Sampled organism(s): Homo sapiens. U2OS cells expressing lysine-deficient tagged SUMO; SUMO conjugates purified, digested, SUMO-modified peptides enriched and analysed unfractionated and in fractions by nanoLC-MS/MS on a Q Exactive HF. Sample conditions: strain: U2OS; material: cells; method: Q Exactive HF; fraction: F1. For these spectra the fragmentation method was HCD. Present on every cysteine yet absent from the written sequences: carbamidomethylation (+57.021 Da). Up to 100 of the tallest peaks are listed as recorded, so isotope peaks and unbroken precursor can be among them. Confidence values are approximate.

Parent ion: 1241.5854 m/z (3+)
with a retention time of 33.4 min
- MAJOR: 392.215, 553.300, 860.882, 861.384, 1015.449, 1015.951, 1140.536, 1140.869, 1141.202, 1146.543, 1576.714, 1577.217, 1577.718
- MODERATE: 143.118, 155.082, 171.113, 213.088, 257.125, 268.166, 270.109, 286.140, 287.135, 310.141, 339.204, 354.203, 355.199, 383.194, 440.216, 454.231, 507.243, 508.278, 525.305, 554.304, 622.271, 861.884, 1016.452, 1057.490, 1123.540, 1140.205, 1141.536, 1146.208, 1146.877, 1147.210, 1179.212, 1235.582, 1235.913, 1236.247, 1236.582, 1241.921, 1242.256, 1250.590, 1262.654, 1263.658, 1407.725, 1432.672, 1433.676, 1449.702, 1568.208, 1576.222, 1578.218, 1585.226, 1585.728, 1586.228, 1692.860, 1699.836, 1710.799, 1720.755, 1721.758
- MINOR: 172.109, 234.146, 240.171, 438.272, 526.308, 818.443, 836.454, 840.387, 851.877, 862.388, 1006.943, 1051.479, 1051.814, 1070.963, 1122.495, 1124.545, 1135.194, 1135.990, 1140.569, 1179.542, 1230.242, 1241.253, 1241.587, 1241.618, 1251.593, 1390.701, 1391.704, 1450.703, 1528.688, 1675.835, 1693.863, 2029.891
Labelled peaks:
m/z 234.146: y2
m/z 268.166: int(PGL)
m/z 270.109: int(DPG)
m/z 286.140: int(AVD)
m/z 310.141: int(PPD)
m/z 355.199: int(GLPS)
m/z 383.194: int(AVDP)
m/z 392.215: y4
m/z 507.243: y5
m/z 622.271: y6
m/z 851.877: y15-H2O++
m/z 860.882: y15++
m/z 861.384: y15++ M+1
m/z 861.884: y15++ M+2
m/z 862.388: y15++ M+3
m/z 1006.943: y18-NH3++
m/z 1015.449: y18++
m/z 1015.951: y18++ M+1
m/z 1016.452: y18++ M+2
m/z 1070.963: y19-H2O++
m/z 1122.495: y10
m/z 1235.582: precursor-H2O+++
m/z 1235.913: precursor-NH3+++
m/z 1236.247: precursor-NH3+++ M+1
m/z 1236.582: precursor-NH3+++ M+2
m/z 1241.587: precursor+++
m/z 1241.921: precursor+++ M+1
m/z 1242.256: precursor+++ M+2
m/z 1250.590: y11
m/z 1251.593: y11 M+1
m/z 1720.755: y15
m/z 1721.758: y15 M+1
m/z 2029.891: y18
Rank 1: CPSKAVDPGLPSVKQEPPDPEEDKEENKDDSASK, probability 90%
Chemical formula: C155H248N42O62S; Mass error: +2.1 ppm; Species: Homo sapiens; Measured neutral mass: 3721.734 Da; Order not fixed by the main ion series: C1-E16, P17-D19, P20-D23, E25-K28, S31-A32, S33-K34